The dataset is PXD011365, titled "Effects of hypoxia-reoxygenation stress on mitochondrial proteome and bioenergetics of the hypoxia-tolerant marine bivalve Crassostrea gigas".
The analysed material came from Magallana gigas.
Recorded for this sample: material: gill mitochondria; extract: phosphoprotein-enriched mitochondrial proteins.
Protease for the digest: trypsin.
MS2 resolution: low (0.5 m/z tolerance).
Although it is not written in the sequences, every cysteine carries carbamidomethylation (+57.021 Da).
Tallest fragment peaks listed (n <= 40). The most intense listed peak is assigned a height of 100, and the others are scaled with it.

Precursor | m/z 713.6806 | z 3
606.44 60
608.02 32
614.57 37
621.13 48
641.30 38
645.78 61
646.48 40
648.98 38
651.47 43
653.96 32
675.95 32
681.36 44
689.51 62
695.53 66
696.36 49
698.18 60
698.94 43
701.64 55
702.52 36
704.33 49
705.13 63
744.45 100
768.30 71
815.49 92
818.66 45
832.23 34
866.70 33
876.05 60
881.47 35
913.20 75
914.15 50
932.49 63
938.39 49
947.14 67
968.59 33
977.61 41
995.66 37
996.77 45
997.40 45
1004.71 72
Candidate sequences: {"MDDDSKFVGTDLAQQVIEK": 0.99}
Modifications: none; Chemical formula: C91H147N23O34S; Error: -0.1 ppm; Intensity explained: 29%; Bonds covered: 9 of 18; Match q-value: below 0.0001
Annotation: 744.45 y6+ | 815.49 y7+ | 832.23 y15++ | 947.14 y17++ | 1004.71 y18++ | 938.39 b8+ | 606.44 b11++ | 876.05 b16++ | 932.49 b17++